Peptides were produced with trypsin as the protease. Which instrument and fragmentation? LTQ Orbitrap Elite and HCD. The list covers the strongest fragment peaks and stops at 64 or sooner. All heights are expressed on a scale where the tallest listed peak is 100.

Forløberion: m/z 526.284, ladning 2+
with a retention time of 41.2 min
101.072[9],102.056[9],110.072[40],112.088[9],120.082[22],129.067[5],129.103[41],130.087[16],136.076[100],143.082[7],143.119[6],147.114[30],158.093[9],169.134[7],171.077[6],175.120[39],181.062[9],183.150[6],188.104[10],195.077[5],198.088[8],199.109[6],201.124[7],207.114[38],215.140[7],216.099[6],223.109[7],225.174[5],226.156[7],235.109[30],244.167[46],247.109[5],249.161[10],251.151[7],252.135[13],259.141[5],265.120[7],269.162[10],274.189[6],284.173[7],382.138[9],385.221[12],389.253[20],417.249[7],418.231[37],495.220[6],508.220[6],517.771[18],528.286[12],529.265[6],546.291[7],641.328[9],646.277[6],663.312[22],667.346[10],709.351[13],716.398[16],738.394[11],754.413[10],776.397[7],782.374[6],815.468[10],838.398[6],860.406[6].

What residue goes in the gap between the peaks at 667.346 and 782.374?
Taking the difference yields 115.028, in agreement with aspartate (D), residue mass 115.027.

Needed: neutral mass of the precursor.
1050.553 Da, obtained as 2 × (m/z − 1.00728).

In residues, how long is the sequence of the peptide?
It has 8 residues.

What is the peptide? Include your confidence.
* RIDYDLTR, almost certain, 99%

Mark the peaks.
- Imm-R-NH3, 112.088
- Imm-Y, 136.076
- y1-NH3+, 158.093
- y1+, 175.120
- y2-NH3+, 259.141
- b3+, 385.221
- y3+, 389.253
- precursor-NH3++, 517.771
- b5+, 663.312
- y5+, 667.346
- b6+, 776.397
- y6+, 782.374